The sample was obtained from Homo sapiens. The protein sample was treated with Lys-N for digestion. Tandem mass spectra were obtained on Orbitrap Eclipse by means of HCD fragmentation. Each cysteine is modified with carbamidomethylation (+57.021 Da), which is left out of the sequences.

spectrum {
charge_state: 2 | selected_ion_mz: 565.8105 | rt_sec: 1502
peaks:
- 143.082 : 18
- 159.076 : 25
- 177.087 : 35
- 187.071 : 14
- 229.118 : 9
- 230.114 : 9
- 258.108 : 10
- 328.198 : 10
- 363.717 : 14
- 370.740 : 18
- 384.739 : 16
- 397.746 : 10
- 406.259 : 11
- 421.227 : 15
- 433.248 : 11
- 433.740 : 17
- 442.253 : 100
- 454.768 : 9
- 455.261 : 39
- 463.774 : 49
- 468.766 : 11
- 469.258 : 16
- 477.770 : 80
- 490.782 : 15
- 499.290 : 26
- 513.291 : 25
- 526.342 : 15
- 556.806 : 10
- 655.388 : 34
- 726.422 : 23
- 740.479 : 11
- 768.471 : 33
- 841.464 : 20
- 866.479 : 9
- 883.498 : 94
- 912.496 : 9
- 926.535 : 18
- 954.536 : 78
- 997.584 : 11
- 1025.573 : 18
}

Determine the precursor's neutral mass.
A neutral mass of 1129.606 Da follows from (m/z − 1.00728) × 2.

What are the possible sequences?
KRLQELDAAS
Conf.: 99%

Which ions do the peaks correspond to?
b7++: 442.253
b7+: 883.498
b8++: 477.770
b8+: 954.536
y2+: 177.087
b5+: 655.388
b6+: 768.471
b9++: 513.291
y2-H2O+: 159.076
AA internal: 143.082
a8+: 926.535
b9+: 1025.573
b7-NH3++: 433.740
b6++: 384.739
b8-NH3++: 469.258
b4+: 526.342
DA internal: 187.071
a6+: 740.479
a9+: 997.584
b8-H2O++: 468.766
b7-H2O++: 433.248
parent-H2O++: 556.806
b5++: 328.198
QE internal: 258.108
y3-H2O+: 230.114
LD internal: 229.118
b7-NH3+: 866.479

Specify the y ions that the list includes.
y2.

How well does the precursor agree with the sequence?
The calculated m/z equals 565.8118; accordingly, the error equals -2.4 ppm.

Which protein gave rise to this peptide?
Clathrin light chain B (CLTB, P09497), residues 112 to 121.